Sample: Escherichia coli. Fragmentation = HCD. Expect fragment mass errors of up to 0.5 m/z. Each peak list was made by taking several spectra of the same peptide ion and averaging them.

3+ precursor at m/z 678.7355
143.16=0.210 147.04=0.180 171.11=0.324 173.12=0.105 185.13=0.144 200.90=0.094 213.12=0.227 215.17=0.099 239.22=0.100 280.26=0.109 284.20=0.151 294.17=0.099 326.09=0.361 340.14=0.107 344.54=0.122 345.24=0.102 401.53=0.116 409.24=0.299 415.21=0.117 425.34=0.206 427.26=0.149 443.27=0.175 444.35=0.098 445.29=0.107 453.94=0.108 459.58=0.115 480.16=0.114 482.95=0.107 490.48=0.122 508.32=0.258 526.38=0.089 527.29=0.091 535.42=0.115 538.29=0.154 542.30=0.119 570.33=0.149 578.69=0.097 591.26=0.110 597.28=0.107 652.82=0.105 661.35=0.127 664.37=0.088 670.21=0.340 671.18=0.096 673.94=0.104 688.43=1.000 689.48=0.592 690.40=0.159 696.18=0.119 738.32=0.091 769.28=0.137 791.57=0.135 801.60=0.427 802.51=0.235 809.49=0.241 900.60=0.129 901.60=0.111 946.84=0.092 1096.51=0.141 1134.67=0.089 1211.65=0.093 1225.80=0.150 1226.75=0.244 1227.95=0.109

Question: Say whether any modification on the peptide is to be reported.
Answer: The answer is no.

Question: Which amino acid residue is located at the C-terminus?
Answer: K = lysine.

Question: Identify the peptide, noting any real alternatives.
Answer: AVIPDLTVPDLVIPTLMVK [0.99]

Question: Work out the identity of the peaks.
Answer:
m/z 688.43: y6
m/z 689.48: y6 isotope
m/z 801.60: y7
m/z 171.11: b2
m/z 809.49: b8
m/z 802.51: y7 isotope
m/z 143.16: a2
m/z 147.04: y1
m/z 284.20: b3
m/z 1225.80: y11
m/z 900.60: y8
m/z 453.94: b9²⁺
m/z 673.94: b13²⁺
m/z 1134.67: b11